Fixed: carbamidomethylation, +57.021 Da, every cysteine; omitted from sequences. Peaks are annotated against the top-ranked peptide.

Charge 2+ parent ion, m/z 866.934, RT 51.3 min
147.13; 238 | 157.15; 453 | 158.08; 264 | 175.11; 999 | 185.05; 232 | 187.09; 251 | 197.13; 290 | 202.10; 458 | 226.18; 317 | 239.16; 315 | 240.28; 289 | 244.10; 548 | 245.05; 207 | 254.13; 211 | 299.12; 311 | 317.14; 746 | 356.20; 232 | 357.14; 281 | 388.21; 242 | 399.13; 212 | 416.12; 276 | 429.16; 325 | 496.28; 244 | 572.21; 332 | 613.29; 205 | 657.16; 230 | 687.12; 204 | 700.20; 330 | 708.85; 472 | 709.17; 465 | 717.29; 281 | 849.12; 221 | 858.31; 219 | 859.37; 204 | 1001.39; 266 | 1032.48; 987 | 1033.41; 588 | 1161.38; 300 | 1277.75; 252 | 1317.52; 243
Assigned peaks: y1 = 175.11, y8 = 1032.48, y9 = 1161.38, y11^2 = 708.85, b2 = 202.10, b3 = 317.14, b5 = 572.21, y1-18 = 157.15, y5-17 = 657.16, b2-17 = 185.05, b3-18 = 299.12, b4-17 = 399.13, a4 = 388.21, b4 or y3 = 416.12, b11 or y10 = 1317.52, y8 isotope = 1033.41
Proposed sequence: SNDVREPFNEEKLR (99%)
PTMs: none
Elemental formula: C73H117N23O26
Explained intensity: 52%
Bond coverage: 5 of 13
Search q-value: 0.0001
Source protein: Transcriptional repressor NrdR (nrdR, P0A8D2)
Species: Escherichia coli
Measured neutral mass: 1731.853 Da
Residues whose order the peaks leave open: S1-N2, V4-R5, P7-L13

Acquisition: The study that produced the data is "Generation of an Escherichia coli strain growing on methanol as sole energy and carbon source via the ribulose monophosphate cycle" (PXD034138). Sample from Escherichia coli. The study compares the proteome of an ancestral methanol-dependent Escherichia coli strain (BW25113 ΔfrmA ΔtpiA expressing mdh, hps and phi) grown on methanol plus pyruvate with that of an evolved synthetic methylotroph grown on methanol alone. Five biological replicate cultures per strain were harvested at mid-exponential phase and analysed by label-free proteomics. Experimental condition: material: cells. Digested with trypsin. Mass spectrometer: Orbitrap Fusion Lumos. Expect fragment mass errors of up to 0.5 m/z.